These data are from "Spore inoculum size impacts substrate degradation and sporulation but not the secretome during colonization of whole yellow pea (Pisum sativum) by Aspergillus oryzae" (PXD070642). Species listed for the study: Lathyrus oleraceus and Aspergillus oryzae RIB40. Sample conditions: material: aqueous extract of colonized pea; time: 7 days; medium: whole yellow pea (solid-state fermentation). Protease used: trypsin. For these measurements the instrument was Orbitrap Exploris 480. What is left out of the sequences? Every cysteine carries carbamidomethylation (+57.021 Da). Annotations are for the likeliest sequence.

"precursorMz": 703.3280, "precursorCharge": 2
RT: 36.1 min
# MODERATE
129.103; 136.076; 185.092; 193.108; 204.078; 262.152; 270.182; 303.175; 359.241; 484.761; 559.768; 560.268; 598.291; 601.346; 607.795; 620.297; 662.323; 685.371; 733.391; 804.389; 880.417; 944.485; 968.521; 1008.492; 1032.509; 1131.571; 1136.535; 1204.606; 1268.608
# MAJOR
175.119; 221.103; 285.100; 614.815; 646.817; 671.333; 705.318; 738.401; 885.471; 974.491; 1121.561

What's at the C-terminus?
It is arginine (R).

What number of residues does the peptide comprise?
Length: 13 residues.

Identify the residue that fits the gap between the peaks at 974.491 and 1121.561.
For a gap of 147.070, the match is phenylalanine (F), with residue mass 147.068.

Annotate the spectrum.
175.119 y1, 303.175 y3, 705.318 y7, 804.389 y8, 974.491 y10, 1121.561 y11, 1268.608 y12, 285.100 b2, 1204.606 y12-CH4SO, 221.103 b2-CH4SO, 671.333 parent-CH4SO++, 270.182 internal-GLV

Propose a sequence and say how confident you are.
HM[Oxidation]FGLVASEDAGR, 99%